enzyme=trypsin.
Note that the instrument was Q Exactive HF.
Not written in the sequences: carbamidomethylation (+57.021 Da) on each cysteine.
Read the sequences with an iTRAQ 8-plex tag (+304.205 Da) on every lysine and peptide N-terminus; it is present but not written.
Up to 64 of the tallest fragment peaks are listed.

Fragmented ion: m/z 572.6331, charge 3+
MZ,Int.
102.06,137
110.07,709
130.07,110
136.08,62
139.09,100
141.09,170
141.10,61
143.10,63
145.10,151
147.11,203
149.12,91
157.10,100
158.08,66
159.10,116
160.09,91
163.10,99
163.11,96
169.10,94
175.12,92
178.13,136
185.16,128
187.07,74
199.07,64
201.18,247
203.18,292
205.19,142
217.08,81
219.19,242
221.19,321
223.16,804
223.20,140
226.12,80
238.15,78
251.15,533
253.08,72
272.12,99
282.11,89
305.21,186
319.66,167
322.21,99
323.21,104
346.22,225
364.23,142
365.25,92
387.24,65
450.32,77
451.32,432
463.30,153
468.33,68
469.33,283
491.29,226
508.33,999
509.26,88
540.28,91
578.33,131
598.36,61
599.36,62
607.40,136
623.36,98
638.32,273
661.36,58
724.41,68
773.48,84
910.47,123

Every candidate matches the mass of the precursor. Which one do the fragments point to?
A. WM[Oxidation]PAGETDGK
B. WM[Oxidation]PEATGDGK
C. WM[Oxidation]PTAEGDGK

The answer is A. Totals of matched b and y ions: 7 for A, 5 for B and 5 for C.

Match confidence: 0.99
Marked peaks:
508.33	y2
451.32	y1
638.32	b2
491.29	b1
305.21	intact tag
463.30	a1
102.06	imm E
910.47	y6
623.36	y3
226.12	internal PAG
724.41	y4